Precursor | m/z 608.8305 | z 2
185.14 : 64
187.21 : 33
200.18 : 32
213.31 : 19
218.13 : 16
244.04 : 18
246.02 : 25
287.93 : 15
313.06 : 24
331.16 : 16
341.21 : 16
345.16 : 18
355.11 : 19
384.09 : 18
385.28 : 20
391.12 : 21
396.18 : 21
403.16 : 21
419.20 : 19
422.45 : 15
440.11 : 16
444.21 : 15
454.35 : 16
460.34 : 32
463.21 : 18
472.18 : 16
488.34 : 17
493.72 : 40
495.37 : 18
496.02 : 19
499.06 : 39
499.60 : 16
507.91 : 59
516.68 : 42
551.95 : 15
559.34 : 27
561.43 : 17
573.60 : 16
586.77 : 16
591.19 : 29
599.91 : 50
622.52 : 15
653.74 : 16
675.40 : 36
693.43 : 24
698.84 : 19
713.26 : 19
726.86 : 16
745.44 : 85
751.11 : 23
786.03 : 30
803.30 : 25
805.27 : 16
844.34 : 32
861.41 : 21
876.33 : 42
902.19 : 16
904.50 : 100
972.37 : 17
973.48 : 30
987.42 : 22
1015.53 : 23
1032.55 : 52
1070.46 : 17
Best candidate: ALQTQNSEVVK [99%]
Mods: none
Matched intensity: 29%
Backbone bonds with an ion: 7 of 10
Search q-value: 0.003
From protein: Metal-response element-binding transcription factor 2 (Mtf2, Q02395)
Precursor neutral mass: 1215.646 Da
Stretches of unproven order: A1-L2, S7-E8
Explained peaks:
185.14 : 64 b2
187.21 : 33 ?
200.18 : 32 ?
213.31 : 19 ?
218.13 : 16 ?
244.04 : 18 ?
246.02 : 25 ?
287.93 : 15 ?
313.06 : 24 b3
331.16 : 16 ?
341.21 : 16 ?
345.16 : 18 y3
355.11 : 19 ?
384.09 : 18 ?
385.28 : 20 ?
391.12 : 21 ?
396.18 : 21 b4-H2O
403.16 : 21 ?
419.20 : 19 ?
422.45 : 15 ?
440.11 : 16 ?
444.21 : 15 ?
454.35 : 16 ?
460.34 : 32 ?
463.21 : 18 ?
472.18 : 16 ?
488.34 : 17 ?
493.72 : 40 ?
495.37 : 18 ?
496.02 : 19 ?
499.06 : 39 ?
499.60 : 16 ?
507.91 : 59 ?
516.68 : 42 y9(2+)
551.95 : 15 ?
559.34 : 27 ?
561.43 : 17 y5
573.60 : 16 ?
586.77 : 16 ?
591.19 : 29 ?
599.91 : 50 parent-H2O(2+)
622.52 : 15 ?
653.74 : 16 ?
675.40 : 36 y6
693.43 : 24 ?
698.84 : 19 ?
713.26 : 19 ?
726.86 : 16 ?
745.44 : 85 ?
751.11 : 23 ?
786.03 : 30 ?
803.30 : 25 y7
805.27 : 16 ?
844.34 : 32 ?
861.41 : 21 ?
876.33 : 42 ?
902.19 : 16 ?
904.50 : 100 y8
972.37 : 17 ?
973.48 : 30 ?
987.42 : 22 ?
1015.53 : 23 y9-NH3
1032.55 : 52 y9
1070.46 : 17 b10

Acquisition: This one is from Mus musculus. The study asks which proteins the TP53 target E3 ubiquitin ligase RNF144B controls during suppression of transformation. Oncogene-expressing (E1A and HRas G12V) mouse embryonic fibroblasts carrying a control shRNA against Renilla luciferase or an shRNA against Rnf144b were compared by label-free steady-state proteomics in three biological replicates each. Experimental condition: material: oncogene-expressing (E1A, HRas G12V) mouse embryonic fibroblasts; genotype: Rnf144b knockdown (shRNA); medium: DMEM with 10% FBS. Enzymatic digestion was performed using trypsin. Tandem mass spectra were obtained on Orbitrap Eclipse by means of HCD fragmentation. Fragments were measured at unit resolution, so match them within 0.5 m/z.